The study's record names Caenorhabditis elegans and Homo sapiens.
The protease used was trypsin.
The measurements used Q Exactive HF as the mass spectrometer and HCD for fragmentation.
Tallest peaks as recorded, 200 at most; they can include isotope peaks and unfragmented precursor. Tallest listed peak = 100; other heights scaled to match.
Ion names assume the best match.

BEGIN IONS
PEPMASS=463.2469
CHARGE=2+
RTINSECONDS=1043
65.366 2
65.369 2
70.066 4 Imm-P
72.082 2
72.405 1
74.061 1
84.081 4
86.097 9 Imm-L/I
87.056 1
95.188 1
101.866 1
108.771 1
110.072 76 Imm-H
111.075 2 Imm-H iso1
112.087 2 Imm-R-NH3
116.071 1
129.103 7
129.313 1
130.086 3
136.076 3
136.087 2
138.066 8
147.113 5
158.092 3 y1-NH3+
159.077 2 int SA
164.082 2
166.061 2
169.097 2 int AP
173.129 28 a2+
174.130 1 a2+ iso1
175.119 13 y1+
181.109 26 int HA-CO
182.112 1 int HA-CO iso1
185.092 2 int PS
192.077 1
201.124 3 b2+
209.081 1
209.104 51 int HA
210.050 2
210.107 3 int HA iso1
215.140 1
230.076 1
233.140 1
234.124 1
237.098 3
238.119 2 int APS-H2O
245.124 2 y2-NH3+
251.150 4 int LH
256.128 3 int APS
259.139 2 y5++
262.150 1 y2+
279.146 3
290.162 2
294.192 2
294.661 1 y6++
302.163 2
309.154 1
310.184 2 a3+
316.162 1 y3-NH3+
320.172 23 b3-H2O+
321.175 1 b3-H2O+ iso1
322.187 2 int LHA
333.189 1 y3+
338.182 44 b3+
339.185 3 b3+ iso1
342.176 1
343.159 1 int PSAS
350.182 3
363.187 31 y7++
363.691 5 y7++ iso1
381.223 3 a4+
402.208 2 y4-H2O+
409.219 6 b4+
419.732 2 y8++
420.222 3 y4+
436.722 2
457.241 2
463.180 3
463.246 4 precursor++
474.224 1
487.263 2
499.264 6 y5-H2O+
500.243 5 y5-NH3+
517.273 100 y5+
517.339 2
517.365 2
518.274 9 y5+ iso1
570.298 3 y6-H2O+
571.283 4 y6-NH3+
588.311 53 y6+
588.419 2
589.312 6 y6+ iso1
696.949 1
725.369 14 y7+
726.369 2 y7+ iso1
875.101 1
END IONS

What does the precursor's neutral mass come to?
The calculation (m/z − 1.00728) × 2 returns 924.479 Da.

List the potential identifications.
- SLHAPSASR - very strong